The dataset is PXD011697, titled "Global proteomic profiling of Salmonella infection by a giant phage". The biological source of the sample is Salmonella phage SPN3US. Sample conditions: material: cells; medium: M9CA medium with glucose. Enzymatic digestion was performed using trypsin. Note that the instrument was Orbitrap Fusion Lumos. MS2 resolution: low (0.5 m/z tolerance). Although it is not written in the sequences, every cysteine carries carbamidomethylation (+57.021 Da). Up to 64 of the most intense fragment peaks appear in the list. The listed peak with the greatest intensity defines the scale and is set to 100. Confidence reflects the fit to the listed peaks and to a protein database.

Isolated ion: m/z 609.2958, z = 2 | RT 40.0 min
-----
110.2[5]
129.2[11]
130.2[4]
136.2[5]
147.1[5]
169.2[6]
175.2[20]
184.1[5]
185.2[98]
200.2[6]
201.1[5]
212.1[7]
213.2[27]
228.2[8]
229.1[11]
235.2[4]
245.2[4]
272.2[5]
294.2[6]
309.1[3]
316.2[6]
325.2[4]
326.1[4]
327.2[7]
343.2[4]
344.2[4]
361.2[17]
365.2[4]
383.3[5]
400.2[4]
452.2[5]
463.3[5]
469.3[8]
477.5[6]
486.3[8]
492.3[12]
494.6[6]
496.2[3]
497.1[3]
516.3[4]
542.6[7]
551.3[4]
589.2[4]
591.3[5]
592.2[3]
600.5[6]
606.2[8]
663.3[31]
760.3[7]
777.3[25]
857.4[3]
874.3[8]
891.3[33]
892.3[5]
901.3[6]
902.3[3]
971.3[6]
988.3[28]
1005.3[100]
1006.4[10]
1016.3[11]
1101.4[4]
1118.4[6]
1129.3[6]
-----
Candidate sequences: {"VINNNGNMWR": "very high"}
PTMs: none
Theoretical neutral mass: 1216.5771 Da
Cleavages seen: 9 of 9
Observed mass: 1216.577 Da
Residues the ladder does not order: none
Fragment assignments:
1005.3: y8
185.2: a2
891.3: y7
663.3: y5
988.3: y8-NH3
213.2: b2
777.3: y6
175.2: y1
361.2: y2
492.3: y3
1006.4: y8 iso1
874.3: y7-NH3
606.2: y4
760.3: y6-NH3
327.2: b3
1118.4: y9
892.3: y7 iso1
1101.4: y9-NH3
344.2: y2-NH3
589.2: y4-NH3
343.2: y2-H2O
309.1: b3-H2O
857.4: b8